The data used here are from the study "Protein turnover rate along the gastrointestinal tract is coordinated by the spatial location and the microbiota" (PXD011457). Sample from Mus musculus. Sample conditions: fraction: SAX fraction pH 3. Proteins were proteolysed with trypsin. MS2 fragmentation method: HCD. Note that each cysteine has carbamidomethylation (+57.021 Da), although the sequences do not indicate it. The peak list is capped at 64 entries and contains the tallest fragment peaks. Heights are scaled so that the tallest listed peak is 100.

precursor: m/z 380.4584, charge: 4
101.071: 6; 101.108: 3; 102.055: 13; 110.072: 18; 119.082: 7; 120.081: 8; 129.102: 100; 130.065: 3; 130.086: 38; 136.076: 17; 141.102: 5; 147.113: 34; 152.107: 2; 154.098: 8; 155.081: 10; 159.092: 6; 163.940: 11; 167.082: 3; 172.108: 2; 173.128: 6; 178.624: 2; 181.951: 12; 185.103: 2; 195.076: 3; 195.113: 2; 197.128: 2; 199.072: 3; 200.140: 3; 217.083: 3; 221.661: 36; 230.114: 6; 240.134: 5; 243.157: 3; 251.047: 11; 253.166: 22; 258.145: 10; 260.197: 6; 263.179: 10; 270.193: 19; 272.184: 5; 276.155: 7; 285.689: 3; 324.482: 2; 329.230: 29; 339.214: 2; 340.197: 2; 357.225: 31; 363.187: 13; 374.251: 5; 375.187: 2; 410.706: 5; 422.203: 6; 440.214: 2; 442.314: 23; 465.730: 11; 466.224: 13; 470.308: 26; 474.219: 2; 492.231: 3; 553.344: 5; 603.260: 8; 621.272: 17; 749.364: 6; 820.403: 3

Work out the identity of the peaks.
- 101.071: Imm-Q
- 101.108: Imm-K
- 102.055: Imm-E
- 129.102: y1-H2O
- 130.086: y1-NH3
- 147.113: y1
- 199.072: internal-ES-H2O
- 200.140: internal-AK
- 217.083: internal-ES
- 230.114: internal-TQ
- 253.166: b2-NH3
- 258.145: y2-H2O
- 270.193: b2
- 276.155: y2
- 329.230: a3
- 339.214: b3-H2O
- 340.197: b3-NH3
- 357.225: b3
- 363.187: y3
- 375.187: y6^2
- 410.706: y7^2
- 442.314: a4
- 465.730: y8-H2O^2
- 466.224: y8-NH3^2
- 470.308: b4
- 474.219: y4-H2O
- 492.231: y4
- 553.344: b5-H2O
- 603.260: y5-H2O
- 621.272: y5
- 749.364: y6
- 820.403: y7

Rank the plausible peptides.
LRSLTQAKEESEK (prob. 99%)

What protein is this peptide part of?
Ribosome-binding protein 1 (Rrbp1, Q99PL5), residues 1242 to 1254.

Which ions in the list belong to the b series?
b2, b3 and b4.

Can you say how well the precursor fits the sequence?
Theory gives m/z 380.4585; the error is then -0.3 ppm.

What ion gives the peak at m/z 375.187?
mz=375.187; ion=y6^2; description=the last 6 residues (KEESEK), charge 2+